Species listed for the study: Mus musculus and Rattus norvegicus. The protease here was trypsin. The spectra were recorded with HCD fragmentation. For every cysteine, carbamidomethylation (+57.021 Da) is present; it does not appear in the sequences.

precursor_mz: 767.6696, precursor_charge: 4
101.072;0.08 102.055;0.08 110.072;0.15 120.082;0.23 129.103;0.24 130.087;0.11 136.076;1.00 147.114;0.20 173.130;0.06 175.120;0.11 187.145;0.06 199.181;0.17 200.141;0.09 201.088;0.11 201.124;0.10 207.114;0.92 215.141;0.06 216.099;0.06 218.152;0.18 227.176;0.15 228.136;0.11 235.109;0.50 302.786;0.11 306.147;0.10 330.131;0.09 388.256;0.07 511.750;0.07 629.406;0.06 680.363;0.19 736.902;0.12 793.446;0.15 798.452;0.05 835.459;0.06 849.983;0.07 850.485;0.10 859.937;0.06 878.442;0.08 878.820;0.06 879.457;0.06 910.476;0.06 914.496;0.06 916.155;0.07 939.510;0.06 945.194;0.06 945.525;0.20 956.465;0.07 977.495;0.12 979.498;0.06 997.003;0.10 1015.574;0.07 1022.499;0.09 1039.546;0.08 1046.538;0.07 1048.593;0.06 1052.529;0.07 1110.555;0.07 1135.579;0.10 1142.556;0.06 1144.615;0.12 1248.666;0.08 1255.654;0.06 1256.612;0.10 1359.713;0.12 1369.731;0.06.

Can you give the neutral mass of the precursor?
With 1.00728 as the proton mass, (m/z − 1.00728) × 4 = 3066.649 Da.

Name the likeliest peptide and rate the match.
AYAEELASHGLNIILISQEEEKLQAVAK (confidence 0.99)

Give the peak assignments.
y(1): 147.114
y(2): 218.152
y(4): 388.256
y(6): 629.406
y(9): 1015.574
y(10): 1144.615
y(12): 1359.713
y(12)++: 680.363
y(13)++: 736.902
y(14)++: 793.446
y(15)++: 849.983
y(19)++: 1048.593
y(23)+++: 835.459
y(26)+++: 945.194
b(2): 235.109
b(3): 306.147
b(11): 1142.556
b(12): 1256.612
y(1)-H2O: 129.103
y(1)-NH3: 130.087
y(2)-H2O: 200.141
y(2)-NH3: 201.124
y(11)-NH3: 1255.654
a(2): 207.114
internal II-CO: 199.181
internal AE: 201.088
internal SQ: 216.099
internal II: 227.176
internal LN: 228.136
internal AEE: 330.131
imm(Q): 101.072
imm(E): 102.055
imm(H): 110.072
imm(Y): 136.076
y(15)++ isotope: 850.485
y(26)+++ isotope: 945.525

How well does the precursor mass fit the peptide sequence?
The mass error is +8.3 ppm, as the calculated m/z is 767.6632.

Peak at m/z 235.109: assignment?
The peak at m/z 235.109 is the ion b(2), which here means the first 2 residues (AY), charge 1+.

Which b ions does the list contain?
b2, b3, b11 and b12.